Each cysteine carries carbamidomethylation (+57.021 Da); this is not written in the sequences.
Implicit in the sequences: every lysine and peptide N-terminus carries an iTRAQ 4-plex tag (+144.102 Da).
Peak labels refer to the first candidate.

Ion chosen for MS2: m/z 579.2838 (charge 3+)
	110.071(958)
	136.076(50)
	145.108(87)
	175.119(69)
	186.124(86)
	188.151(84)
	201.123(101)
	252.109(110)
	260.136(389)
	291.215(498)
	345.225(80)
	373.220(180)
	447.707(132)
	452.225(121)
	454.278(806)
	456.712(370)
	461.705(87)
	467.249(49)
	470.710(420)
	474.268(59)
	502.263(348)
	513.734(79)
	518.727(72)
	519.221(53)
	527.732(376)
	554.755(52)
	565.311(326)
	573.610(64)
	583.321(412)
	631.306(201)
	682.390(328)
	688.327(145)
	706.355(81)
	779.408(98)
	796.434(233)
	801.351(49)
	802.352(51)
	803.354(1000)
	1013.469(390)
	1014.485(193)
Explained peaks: 110.071 [imm(H)], 136.076 [imm(Y)], 145.108 [cleaved tag], 252.109 [HN internal], 260.136 [b1], 291.215 [y1], 345.225 [a2], 373.220 [b2], 454.278 [y2], 461.705 [b7-H2O(2+)], 467.249 [y6(2+)], 470.710 [b7(2+)], 474.268 [a3], 502.263 [b3], 518.727 [b8-H2O(2+)], 519.221 [b8-NH3(2+)], 527.732 [b8(2+)], 565.311 [y3-H2O], 573.610 [parent-NH3(3+)], 583.321 [y3], 631.306 [b4], 682.390 [y4], 688.327 [b5], 779.408 [y5-NH3], 796.434 [y5], 803.354 [b6]
Ranked matches:
1. DIEEGDHNVEYK, probability 0.99
Modified residues: only the fixed ones
Formula: C69[13C]6H114N18[15N]2O27
Monoisotopic mass: 1734.8304 Da
Precursor mass error: -0.5 ppm
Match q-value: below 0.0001
From protein: Four and a half LIM domains 4 (Fhl4, Q8CDC8)
Residues: 106-117
Species: Mus musculus
Neutral mass: 1734.830 Da

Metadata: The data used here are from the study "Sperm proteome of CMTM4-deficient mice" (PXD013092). The sample derives from Mus musculus. Sample conditions: material: sperm; itraq mix: Cmtm4 knockout and wild type. Digested with trypsin. Instrument of acquisition: Q Exactive.